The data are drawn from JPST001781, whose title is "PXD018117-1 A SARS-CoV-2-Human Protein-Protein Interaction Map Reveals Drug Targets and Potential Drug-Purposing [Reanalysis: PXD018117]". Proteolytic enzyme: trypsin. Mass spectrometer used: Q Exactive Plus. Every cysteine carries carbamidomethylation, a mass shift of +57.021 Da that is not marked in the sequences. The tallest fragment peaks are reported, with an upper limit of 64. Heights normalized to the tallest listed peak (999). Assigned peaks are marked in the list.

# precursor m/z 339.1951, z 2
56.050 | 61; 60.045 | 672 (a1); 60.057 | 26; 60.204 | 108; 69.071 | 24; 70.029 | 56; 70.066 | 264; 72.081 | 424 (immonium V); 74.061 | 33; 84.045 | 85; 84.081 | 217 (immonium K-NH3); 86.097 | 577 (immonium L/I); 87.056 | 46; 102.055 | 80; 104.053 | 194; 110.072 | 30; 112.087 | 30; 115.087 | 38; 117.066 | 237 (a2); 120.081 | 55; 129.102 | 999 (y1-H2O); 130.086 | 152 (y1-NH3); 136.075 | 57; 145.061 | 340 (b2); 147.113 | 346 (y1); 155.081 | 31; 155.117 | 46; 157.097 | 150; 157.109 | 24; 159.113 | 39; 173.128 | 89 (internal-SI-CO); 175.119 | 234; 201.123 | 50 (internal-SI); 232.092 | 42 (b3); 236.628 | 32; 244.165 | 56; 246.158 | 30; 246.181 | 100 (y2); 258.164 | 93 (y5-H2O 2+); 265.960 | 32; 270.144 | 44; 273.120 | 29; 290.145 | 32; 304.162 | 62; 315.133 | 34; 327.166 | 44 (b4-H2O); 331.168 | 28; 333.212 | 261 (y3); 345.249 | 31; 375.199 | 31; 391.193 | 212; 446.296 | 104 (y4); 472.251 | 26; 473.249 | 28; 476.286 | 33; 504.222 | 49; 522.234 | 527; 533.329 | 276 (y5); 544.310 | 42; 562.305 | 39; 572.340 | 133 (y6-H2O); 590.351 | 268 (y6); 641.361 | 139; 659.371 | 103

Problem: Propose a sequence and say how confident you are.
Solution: SGSISVK, probability 0.99

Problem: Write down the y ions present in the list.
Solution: y1, y2, y3, y4, y5 and y6.

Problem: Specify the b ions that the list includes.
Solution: b2 and b3.

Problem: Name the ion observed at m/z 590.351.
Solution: That's y6 at m/z 590.351, in other words the last 6 residues (GSISVK), charge 1+.